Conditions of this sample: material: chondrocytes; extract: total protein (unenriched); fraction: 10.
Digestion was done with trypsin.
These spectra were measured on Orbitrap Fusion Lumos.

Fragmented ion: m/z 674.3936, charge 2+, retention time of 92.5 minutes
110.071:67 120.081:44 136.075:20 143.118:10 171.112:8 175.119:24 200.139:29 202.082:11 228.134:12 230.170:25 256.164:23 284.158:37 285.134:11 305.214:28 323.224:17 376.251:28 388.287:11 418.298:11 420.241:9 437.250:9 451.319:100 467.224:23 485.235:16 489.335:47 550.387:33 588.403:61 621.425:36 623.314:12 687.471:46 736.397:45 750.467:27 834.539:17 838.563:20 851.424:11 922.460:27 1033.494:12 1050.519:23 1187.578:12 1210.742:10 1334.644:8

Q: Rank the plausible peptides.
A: (ac)-AGLNSLEAVK(tmtpro)
Match probability: 0.99
Alternative assignments: -

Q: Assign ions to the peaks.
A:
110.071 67 n/a
120.081 44 n/a
136.075 20 n/a
143.118 10 n/a
171.112 8 n/a
175.119 24 n/a
200.139 29 n/a
202.082 11 n/a
228.134 12 n/a
230.170 25 n/a
256.164 23 a3
284.158 37 b3
285.134 11 n/a
305.214 28 tag ion
323.224 17 n/a
376.251 28 n/a
388.287 11 n/a
418.298 11 n/a
420.241 9 n/a
437.250 9 n/a
451.319 100 y1
467.224 23 b5-H2O
485.235 16 b5
489.335 47 n/a
550.387 33 y2
588.403 61 n/a
621.425 36 y3
623.314 12 n/a
687.471 46 n/a
736.397 45 n/a
750.467 27 y4
834.539 17 n/a
838.563 20 n/a
851.424 11 n/a
922.460 27 n/a
1033.494 12 n/a
1050.519 23 n/a
1187.578 12 n/a
1210.742 10 n/a
1334.644 8 n/a

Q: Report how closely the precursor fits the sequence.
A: Calculated m/z: 674.3938; error: -0.3 ppm.

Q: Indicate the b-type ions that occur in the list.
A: b3 and b5.

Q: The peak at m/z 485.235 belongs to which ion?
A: It is b5 at m/z 485.235: the first 5 residues (AGLNS), charge 1+.

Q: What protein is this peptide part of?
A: Tropomyosin alpha-4 chain (Tpm4, Q6IRU2), residues 2 to 11.